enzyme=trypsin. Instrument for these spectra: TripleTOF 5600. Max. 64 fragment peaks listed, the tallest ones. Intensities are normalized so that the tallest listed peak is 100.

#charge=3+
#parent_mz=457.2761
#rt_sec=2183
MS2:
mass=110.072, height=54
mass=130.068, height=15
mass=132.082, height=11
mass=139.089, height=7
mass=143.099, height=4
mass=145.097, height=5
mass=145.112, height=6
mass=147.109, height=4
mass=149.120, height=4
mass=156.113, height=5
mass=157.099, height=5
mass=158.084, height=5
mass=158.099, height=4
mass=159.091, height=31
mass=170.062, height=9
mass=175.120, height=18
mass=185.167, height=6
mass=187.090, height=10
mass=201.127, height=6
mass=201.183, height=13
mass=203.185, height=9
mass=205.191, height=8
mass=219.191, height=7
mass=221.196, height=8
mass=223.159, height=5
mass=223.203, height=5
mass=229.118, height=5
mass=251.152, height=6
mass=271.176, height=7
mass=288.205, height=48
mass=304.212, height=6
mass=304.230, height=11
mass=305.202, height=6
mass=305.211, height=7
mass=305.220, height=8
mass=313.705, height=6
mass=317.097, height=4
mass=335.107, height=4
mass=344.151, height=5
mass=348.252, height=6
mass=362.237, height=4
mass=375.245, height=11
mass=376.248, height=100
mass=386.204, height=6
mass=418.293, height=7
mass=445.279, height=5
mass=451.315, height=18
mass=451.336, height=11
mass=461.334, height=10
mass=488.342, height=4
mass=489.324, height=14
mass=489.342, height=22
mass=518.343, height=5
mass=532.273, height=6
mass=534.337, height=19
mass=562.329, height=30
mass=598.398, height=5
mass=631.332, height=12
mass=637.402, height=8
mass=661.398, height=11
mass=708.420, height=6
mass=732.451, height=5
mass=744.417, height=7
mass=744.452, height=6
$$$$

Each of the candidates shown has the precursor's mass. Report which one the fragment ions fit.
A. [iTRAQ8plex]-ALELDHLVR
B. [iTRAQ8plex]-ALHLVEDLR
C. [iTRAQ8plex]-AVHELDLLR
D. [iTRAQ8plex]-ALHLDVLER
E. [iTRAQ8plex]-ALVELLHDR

[iTRAQ8plex]-ALHLVEDLR, choice B.

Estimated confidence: 99%
Ions assigned:
- 110.072: Imm-H
- 175.120: y1
- 229.118: internal-VE
- 251.152: internal-LH
- 271.176: y2-NH3
- 288.205: y2
- 305.211: intact tag
- 313.705: b3^2
- 348.252: a1
- 376.248: b1
- 386.204: y3-NH3
- 461.334: a2
- 489.342: b2
- 532.273: y4
- 598.398: a3
- 631.332: y5
- 744.417: y6